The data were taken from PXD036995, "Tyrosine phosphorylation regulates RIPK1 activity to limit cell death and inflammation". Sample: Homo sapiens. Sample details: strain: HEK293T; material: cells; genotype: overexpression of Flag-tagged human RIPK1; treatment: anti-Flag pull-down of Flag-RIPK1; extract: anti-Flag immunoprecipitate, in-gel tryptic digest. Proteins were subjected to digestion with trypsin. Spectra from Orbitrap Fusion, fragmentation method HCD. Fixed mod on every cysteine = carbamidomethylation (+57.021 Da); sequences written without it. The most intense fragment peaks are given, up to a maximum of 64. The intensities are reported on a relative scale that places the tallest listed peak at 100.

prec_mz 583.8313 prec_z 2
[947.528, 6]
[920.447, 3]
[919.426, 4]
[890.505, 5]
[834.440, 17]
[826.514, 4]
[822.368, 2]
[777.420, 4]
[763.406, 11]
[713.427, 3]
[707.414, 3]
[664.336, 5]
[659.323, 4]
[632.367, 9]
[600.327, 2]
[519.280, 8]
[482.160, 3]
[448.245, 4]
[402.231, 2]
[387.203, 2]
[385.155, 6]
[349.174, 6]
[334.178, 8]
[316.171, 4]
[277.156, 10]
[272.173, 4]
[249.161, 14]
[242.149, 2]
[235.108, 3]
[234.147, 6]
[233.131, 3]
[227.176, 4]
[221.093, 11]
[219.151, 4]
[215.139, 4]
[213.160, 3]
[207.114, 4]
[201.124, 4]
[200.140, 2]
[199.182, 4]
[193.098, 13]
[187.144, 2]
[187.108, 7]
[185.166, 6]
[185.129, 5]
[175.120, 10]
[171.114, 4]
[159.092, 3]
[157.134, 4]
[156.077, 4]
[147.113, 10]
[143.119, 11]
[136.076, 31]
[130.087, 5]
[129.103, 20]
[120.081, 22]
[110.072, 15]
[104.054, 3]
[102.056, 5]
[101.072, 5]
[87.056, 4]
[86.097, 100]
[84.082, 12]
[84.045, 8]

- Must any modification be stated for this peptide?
  Reportable modification: yes; oxidation on M8.

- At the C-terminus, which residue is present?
  Lysine (K)

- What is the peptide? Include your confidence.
  YLILLQEM[+15.9949]K, 98%

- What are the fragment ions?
  147.113 → y1
664.336 → y5
777.420 → y6
890.505 → y7
277.156 → b2
129.103 → y1-H2O
130.087 → y1-NH3
713.427 → y6-CH4SO
249.161 → a2
84.045 → imm. E-H2O
84.082 → imm. K-NH3
86.097 → imm. L/I
101.072 → imm. Q
102.056 → imm. E
104.054 → imm. M
136.076 → imm. Y